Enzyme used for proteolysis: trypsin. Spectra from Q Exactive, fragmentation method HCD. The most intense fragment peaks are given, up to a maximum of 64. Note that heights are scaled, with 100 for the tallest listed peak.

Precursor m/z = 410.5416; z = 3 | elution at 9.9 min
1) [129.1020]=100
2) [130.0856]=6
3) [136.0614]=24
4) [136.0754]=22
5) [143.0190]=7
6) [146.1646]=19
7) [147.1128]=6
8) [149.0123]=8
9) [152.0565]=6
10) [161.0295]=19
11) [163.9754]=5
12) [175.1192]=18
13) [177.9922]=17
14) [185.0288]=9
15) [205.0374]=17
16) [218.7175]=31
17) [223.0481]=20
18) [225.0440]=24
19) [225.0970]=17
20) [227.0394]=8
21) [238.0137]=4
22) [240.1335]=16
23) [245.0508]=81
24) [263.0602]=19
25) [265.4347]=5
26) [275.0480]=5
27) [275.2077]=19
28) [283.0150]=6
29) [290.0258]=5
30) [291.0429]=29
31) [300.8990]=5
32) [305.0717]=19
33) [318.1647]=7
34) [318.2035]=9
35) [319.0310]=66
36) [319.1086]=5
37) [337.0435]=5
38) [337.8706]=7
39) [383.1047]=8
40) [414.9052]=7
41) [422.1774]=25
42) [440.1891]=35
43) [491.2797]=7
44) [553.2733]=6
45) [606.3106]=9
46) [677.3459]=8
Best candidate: HSGTGIADSEKK
Confidence: near certain, 99%
Error: -1.5 ppm | Intensity explained: 30% | Backbone bonds with an ion: 7 of 11 | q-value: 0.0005 | Measured neutral mass: 1228.603 Da | Order taken from the database: H1-S2, G3-G5, S9-E10
Labelled peaks:
1) [129.1020]=100 "y1-H2O"
2) [130.0856]=6 "y1-NH3"
3) [136.0614]=24 "n/a"
4) [136.0754]=22 "n/a"
5) [143.0190]=7 "n/a"
6) [146.1646]=19 "n/a"
7) [147.1128]=6 "y1"
8) [149.0123]=8 "n/a"
9) [152.0565]=6 "n/a"
10) [161.0295]=19 "n/a"
11) [163.9754]=5 "n/a"
12) [175.1192]=18 "n/a"
13) [177.9922]=17 "n/a"
14) [185.0288]=9 "n/a"
15) [205.0374]=17 "n/a"
16) [218.7175]=31 "n/a"
17) [223.0481]=20 "n/a"
18) [225.0440]=24 "n/a"
19) [225.0970]=17 "b2"
20) [227.0394]=8 "n/a"
21) [238.0137]=4 "n/a"
22) [240.1335]=16 "n/a"
23) [245.0508]=81 "n/a"
24) [263.0602]=19 "n/a"
25) [265.4347]=5 "n/a"
26) [275.0480]=5 "n/a"
27) [275.2077]=19 "y2"
28) [283.0150]=6 "n/a"
29) [290.0258]=5 "n/a"
30) [291.0429]=29 "n/a"
31) [300.8990]=5 "n/a"
32) [305.0717]=19 "n/a"
33) [318.1647]=7 "n/a"
34) [318.2035]=9 "n/a"
35) [319.0310]=66 "n/a"
36) [319.1086]=5 "n/a"
37) [337.0435]=5 "n/a"
38) [337.8706]=7 "n/a"
39) [383.1047]=8 "n/a"
40) [414.9052]=7 "n/a"
41) [422.1774]=25 "b5-H2O"
42) [440.1891]=35 "b5"
43) [491.2797]=7 "y4"
44) [553.2733]=6 "b6"
45) [606.3106]=9 "y5"
46) [677.3459]=8 "y6"